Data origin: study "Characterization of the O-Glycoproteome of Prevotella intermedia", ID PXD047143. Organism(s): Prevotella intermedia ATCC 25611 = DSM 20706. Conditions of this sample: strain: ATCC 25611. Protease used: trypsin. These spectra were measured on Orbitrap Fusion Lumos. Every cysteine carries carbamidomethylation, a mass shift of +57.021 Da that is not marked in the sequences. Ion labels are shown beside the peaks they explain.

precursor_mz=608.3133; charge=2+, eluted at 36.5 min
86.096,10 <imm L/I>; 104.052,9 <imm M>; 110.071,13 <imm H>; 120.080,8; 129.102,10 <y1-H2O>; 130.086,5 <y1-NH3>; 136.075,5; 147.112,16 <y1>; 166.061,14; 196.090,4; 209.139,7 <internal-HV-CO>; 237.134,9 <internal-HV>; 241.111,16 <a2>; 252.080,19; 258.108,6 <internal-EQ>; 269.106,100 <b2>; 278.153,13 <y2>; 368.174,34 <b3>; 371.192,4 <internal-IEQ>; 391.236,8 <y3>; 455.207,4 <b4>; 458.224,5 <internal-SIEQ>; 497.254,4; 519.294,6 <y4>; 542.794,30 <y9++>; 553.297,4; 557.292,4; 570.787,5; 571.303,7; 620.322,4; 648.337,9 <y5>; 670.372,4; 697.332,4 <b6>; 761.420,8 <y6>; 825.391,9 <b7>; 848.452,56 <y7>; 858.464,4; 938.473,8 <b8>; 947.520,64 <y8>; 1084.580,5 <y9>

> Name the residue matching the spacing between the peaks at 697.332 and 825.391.
Gap of 128.059 observed, consistent with residue mass 128.059 for glutamine (Q).

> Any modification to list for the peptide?
No, none.

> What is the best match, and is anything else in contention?
MHVSIEQLMK
Certainty: 0.99

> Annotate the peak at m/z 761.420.
The ion at m/z 761.420 is y6, corresponding to the last 6 residues (IEQLMK), charge 1+.

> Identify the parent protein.
4-alpha-glucanotransferase (CTM58_09695, A0A2M8TWR0), residues 871 to 880; number of other genes with the same peptide: 12.

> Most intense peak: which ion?
At m/z 269.106 the ion is b2, which denotes the first 2 residues (MH), charge 1+.